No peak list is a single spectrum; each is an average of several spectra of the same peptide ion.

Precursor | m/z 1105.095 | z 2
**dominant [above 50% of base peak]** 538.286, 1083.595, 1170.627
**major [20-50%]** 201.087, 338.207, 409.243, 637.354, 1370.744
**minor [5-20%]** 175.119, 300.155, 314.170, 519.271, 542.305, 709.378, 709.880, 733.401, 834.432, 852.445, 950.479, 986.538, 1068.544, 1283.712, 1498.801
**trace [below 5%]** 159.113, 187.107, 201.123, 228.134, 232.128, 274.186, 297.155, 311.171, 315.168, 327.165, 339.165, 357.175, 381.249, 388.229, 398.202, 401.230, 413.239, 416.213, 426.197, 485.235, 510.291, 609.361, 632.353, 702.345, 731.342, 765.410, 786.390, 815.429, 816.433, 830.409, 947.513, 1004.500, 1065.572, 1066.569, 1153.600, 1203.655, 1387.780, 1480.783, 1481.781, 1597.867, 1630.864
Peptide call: QLLAEVQAIC(+57.02)PPGVTIMNVR
P(correct): 90%
Molecular formula: C96H165N27O28S2
Calculated monoisotopic mass: 2208.1759 Da
Backbone bonds with an ion: 8 of 19
Identified fragments: y10 (1083.595), b5-NH3 (538.286), b4-NH3 (409.243), b6-NH3 (637.354), internal AE (201.087), b3-NH3 (338.207), internal LAE (314.170), y6 (733.401), internal AEV (300.155), y9 (986.538), y1 (175.119), y10^2 (542.305), y4 (519.271), internal VQ (228.134), y10-NH3 (1066.569), internal EVQ (357.175), y3 (388.229), internal VT (201.123), y5 (632.353), internal EVQ-H2O (339.165), y2 (274.186), internal LAEV (413.239), b7-NH3 (765.410)

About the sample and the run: The sample material stems from Escherichia coli. Fragmentation used: HCD.